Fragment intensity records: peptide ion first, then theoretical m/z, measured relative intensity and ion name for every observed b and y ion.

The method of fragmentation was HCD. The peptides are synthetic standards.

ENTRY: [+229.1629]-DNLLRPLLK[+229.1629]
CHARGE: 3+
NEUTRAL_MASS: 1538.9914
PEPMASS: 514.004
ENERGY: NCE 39
| mz | Height | assignment |
| :--- | :--- | :--- |
| 345.197 | 26 | b1+ |
| 350.252 | 11 | y4++ |
| 376.276 | 50 | y1+ |
| 421.258 | 53 | b5++ |
| 459.240 | 39 | b2+ |
| 489.360 | 50 | y2+ |
| 526.327 | 4 | b7++ |
| 541.387 | 7 | y7++ |
| 572.324 | 68 | b3+ |
| 582.869 | 8 | b8++ |
| 598.408 | 42 | y8++ |
| 602.444 | 23 | y3+ |
| 685.408 | 34 | b4+ |
| 699.497 | 100 | y4+ |

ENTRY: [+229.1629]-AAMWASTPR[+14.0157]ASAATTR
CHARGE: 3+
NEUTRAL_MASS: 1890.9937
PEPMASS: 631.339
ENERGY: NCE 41
| mz | Height | assignment |
| :--- | :--- | :--- |
| 175.119 | 89 | y1+ |
| 276.167 | 8 | y2+ |
| 301.207 | 39 | b1+ |
| 372.244 | 61 | b2+ |
| 377.214 | 5 | y3+ |
| 448.251 | 10 | y4+ |
| 472.767 | 10 | y9++ |
| 503.285 | 100 | b3+ |
| 519.289 | 12 | y5+ |
| 606.321 | 26 | y6+ |
| 608.329 | 5 | b9++ |
| 677.358 | 51 | y7+ |
| 687.364 | 15 | b11++ |
| 689.364 | 46 | b4+ |
| 722.882 | 9 | b12++ |
| 760.401 | 30 | b5+ |
| 796.404 | 12 | y15++ |
| 847.433 | 24 | b6+ |
| 859.448 | 17 | b15++ |
| 948.481 | 8 | b7+ |

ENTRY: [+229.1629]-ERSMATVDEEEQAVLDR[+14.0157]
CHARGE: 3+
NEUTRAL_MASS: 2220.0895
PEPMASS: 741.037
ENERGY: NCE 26
| mz | Height | assignment |
| :--- | :--- | :--- |
| 189.135 | 31 | y1+ |
| 258.161 | 1 | b2++ |
| 301.677 | 3 | b3++ |
| 304.162 | 4 | y2+ |
| 417.246 | 13 | y3+ |
| 453.239 | 4 | b6++ |
| 502.773 | 16 | b7++ |
| 516.314 | 12 | y4+ |
| 560.287 | 100 | b8++ |
| 587.351 | 17 | y5+ |
| 624.808 | 24 | b9++ |
| 689.330 | 33 | b10++ |
| 715.410 | 16 | y6+ |
| 753.851 | 32 | b11++ |
| 817.880 | 23 | b12++ |
| 844.452 | 12 | y7+ |
| 853.399 | 19 | b13++ |
| 853.899 | 12 | y15++ |
| 902.933 | 13 | b14++ |
| 959.475 | 3 | b15++ |
| 973.495 | 9 | y8+ |
| 1016.988 | 27 | b16++ |
| 1102.537 | 20 | y9+ |
| 1217.564 | 5 | y10+ |

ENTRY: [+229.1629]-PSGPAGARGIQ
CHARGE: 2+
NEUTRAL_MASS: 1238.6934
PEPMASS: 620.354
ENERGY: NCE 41
| mz | Height | assignment |
| :--- | :--- | :--- |
| 147.076 | 100 | y1+ |
| 260.160 | 7 | y2+ |
| 414.255 | 43 | b2+ |
| 462.267 | 43 | b8++ |
| 471.276 | 57 | b3+ |
| 473.283 | 14 | y4+ |
| 490.777 | 27 | b9++ |
| 547.319 | 43 | b10++ |
| 568.329 | 9 | b4+ |
| 601.342 | 11 | y6+ |
| 639.366 | 55 | b5+ |
| 672.379 | 9 | y7+ |
| 696.388 | 89 | b6+ |
| 767.425 | 55 | b7+ |
| 769.432 | 48 | y8+ |
| 826.453 | 64 | y9+ |
| 913.485 | 57 | y10+ |
| 1093.632 | 7 | b10+ |

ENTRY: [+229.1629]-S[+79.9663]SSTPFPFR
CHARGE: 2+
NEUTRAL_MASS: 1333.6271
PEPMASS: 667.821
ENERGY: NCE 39
| mz | Height | assignment |
| :--- | :--- | :--- |
| 175.119 | 100 | y1+ |
| 322.187 | 7 | y2+ |
| 397.169 | 18 | b1+ |
| 419.240 | 45 | y3+ |
| 484.201 | 5 | b2+ |
| 566.309 | 8 | y4+ |
| 571.233 | 3 | b3+ |
| 663.361 | 50 | y5+ |
| 672.280 | 5 | b4+ |
| 764.409 | 11 | y6+ |
| 851.441 | 9 | y7+ |
| 916.401 | 7 | b6+ |
| 938.473 | 20 | y8+ |

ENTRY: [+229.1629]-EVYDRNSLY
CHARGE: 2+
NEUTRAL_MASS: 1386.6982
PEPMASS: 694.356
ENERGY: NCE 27
| mz | Height | assignment |
| :--- | :--- | :--- |
| 182.081 | 9 | y1+ |
| 295.165 | 11 | y2+ |
| 359.213 | 42 | b1+ |
| 446.740 | 25 | b5++ |
| 458.281 | 21 | b2+ |
| 503.761 | 18 | b6++ |
| 547.277 | 35 | b7++ |
| 603.819 | 73 | b8++ |
| 621.345 | 20 | b3+ |
| 652.341 | 92 | y5+ |
| 736.371 | 100 | b4+ |
| 767.368 | 8 | y6+ |
| 892.473 | 4 | b5+ |
| 930.432 | 32 | y7+ |
| 1029.500 | 39 | y8+ |

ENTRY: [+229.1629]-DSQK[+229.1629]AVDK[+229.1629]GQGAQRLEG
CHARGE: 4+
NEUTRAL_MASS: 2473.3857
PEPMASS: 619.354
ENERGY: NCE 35
| mz | Height | assignment |
| :--- | :--- | :--- |
| 205.082 | 2 | y2+ |
| 318.166 | 3 | y3+ |
| 345.197 | 35 | b1+ |
| 432.229 | 5 | b2+ |
| 459.276 | 15 | b4++ |
| 474.267 | 5 | y4+ |
| 494.795 | 23 | b5++ |
| 520.650 | 12 | b8+++ |
| 539.657 | 9 | b9+++ |
| 544.329 | 16 | b6++ |
| 560.288 | 5 | b3+ |
| 582.344 | 30 | b10+++ |
| 601.351 | 49 | b11+++ |
| 601.843 | 100 | b7++ |
| 625.030 | 35 | b12+++ |
| 636.865 | 97 | y10++ |
| 639.042 | 5 | y14+++ |
| 667.716 | 26 | b13+++ |
| 681.729 | 5 | y15+++ |
| 694.378 | 12 | y11++ |
| 710.739 | 37 | y16+++ |
| 730.384 | 12 | y7+ |
| 743.912 | 8 | y12++ |
| 779.431 | 12 | y13++ |
| 915.464 | 9 | y9+ |